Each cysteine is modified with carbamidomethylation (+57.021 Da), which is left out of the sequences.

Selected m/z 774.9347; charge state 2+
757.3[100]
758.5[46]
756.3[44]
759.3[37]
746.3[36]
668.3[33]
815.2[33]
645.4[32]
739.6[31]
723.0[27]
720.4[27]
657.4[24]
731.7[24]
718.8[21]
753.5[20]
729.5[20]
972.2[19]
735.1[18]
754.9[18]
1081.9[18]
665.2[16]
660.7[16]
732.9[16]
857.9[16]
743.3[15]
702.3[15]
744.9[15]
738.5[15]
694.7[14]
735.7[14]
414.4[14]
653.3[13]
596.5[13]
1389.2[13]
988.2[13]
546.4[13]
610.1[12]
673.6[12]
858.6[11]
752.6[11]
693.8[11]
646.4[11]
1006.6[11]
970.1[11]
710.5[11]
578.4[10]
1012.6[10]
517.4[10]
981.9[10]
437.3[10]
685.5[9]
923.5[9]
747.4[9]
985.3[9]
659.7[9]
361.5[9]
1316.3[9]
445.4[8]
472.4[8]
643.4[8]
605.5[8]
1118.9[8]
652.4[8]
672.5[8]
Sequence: LTTDFNVIVQALSK, good, 85%
Modifications: none
Chemical formula: C70H117N17O22
Monoisotopic mass: 1547.8559 Da
Mass error: -0.7 ppm
Share of listed intensity explained: 14%
Backbone bonds with an ion: 6 of 13
Protein match: Lupus La protein homolog (Ssb, P32067)
Position in protein: 61-74
Protein's organism: Mus musculus
Order not shown by the fragments: L1-T2, T3-D4, N6-V7, Q10-K14
Marked peaks:
mz,ion
546.4,y5
645.4,y6 +V
758.5,y7 +I
1118.9,y10 +FNV
668.3,y12²⁺ +TD
578.4,b5
646.4,y6+i

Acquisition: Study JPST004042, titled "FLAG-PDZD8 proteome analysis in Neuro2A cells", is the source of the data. Species of origin: Mus musculus. The study identifies proteins that bind PDZD8 in mouse Neuro2A cells. The FLAG-PDZD8 complex was immunopurified from cells stably expressing FLAG-PDZD8 or a control vector, separated by SDS-PAGE and analysed by shotgun proteomics; proteins found in the control were subtracted. Proteins were digested with trypsin. Spectrometer: LTQ Orbitrap. MS2 resolution: low (0.5 m/z tolerance).